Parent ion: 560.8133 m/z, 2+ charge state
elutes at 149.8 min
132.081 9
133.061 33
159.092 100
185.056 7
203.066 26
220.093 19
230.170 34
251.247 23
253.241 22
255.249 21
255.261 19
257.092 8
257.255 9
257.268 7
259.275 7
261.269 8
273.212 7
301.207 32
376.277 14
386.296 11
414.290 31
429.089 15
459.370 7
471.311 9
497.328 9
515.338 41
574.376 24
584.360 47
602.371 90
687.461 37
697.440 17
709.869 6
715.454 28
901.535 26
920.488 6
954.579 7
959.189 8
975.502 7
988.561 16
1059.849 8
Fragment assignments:
ion	m/z
y1	133.061
y2	220.093
b1	301.207
b2	414.290
b3	515.338
b4	602.371
b5	715.454
b6	901.535
b7	988.561
y2-NH3	203.066
b3-H2O	497.328
b4-H2O	584.360
b5-H2O	697.440
a1	273.212
a2	386.296
a4	574.376
a5	687.461
immonium W	159.092
cleaved tag	230.170
Best hit: (tmt)-AITSLWSN
Reliability: almost certain, 99%
Precursor error: -0.6 ppm; Cleavages seen: 7 of 7; From protein: Hemoglobin subunit epsilon 1 (A0A3Q2D152); Residues: 11-18; Species: Cyprinodon variegatus; Precursor neutral mass: 1119.612 Da; Specificity: one end was not made by the enzyme; Residues the ladder does not order: none

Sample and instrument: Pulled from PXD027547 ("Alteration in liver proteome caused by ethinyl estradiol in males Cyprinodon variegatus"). The sample derives from Cyprinodon variegatus. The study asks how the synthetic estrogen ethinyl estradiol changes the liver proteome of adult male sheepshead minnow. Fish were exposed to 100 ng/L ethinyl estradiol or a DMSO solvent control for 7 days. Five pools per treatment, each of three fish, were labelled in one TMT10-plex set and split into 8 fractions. Sample conditions: run type: fraction series; material: liver; sex: male; TMT mix: 5 ethinyl estradiol 100 ng/L pools and 5 solvent control (DMSO) pools; time: 7 days exposure. Digest: trypsin. Mass spectrometer used: LTQ Orbitrap Elite.